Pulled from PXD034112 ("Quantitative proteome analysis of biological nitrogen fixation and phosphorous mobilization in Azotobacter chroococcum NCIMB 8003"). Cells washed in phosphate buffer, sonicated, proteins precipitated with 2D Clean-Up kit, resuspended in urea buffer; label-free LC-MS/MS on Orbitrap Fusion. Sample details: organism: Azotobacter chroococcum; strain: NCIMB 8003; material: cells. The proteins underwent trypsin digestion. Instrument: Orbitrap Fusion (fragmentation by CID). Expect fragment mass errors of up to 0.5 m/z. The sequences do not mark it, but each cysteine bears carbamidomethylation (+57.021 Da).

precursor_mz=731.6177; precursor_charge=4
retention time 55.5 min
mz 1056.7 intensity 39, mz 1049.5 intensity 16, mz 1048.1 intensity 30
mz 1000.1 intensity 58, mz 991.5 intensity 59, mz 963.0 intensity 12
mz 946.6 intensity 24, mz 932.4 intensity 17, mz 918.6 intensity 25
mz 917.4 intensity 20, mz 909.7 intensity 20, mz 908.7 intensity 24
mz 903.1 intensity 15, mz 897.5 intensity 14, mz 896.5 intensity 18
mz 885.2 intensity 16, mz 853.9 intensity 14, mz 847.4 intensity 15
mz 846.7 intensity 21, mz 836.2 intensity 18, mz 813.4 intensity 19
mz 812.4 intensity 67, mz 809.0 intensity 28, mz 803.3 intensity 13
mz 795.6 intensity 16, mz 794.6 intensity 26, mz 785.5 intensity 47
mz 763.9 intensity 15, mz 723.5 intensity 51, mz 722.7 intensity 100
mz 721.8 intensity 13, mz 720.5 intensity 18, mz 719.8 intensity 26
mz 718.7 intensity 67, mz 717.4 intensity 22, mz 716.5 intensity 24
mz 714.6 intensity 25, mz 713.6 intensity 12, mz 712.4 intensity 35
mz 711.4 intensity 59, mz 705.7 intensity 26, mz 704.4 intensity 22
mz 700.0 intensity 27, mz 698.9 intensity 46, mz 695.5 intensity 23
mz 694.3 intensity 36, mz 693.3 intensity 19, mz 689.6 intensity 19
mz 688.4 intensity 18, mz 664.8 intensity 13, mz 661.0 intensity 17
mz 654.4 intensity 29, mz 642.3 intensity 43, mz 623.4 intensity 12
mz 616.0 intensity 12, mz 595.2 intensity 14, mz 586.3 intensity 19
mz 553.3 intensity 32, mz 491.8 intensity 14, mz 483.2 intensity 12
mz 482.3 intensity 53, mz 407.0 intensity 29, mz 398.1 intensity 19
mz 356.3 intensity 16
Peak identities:
482.3 → y(4)
553.3 → y(5)
654.4 → y(6)
711.4 → y(7)
356.3 → y(7) 2+
812.4 → y(8)
491.8 → y(10) 2+
785.5 → y(15) 2+
763.9 → b(13) 2+
1000.1 → b(17) 2+
1056.7 → b(18) 2+
483.2 → y(4) isotope
712.4 → y(7) isotope
813.4 → y(8) isotope
Ranked matches:
#1 QAWLNGWREGRGDNWDGLTGTAGIHR	50%
#2 QAWINGWREGRGDNWDGLTGTAGIHR	50%
I/L variants: identical fragment masses.
Precursor neutral mass: 2922.442 Da